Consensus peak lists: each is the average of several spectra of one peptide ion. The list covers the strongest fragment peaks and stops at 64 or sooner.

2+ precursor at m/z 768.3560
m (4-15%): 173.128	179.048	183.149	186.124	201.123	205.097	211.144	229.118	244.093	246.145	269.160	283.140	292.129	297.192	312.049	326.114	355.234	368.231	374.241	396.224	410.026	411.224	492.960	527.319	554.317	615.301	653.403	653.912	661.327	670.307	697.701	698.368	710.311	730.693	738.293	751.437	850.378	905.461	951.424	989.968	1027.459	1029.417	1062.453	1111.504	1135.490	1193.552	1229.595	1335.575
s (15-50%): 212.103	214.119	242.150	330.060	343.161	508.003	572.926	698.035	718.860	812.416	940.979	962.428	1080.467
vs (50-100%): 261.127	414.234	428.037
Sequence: VNEIETYM[Oxidation]DGVHL, 0.90
Calculated mass: 1534.6974 Da; Cleavages seen: 7 of 12; From protein: PTS system galactitol-specific EIIB component (gatB, P37188); Position in protein: 41-53; Order not fixed by the main ion series: V1-N2, Y7-G10, H12-L13
Ion assignments: a2 at 186.12, b2 at 214.12, y2 at 269.16, b3 at 343.16, y3 at 368.23, y12-NH3++ at 710.31, y7 at 850.38, y8 at 951.42, y9-H2O at 1062.45, y9 at 1080.47, y10 at 1193.55

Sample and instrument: Sample from Escherichia coli. Precursor fragmentation: HCD.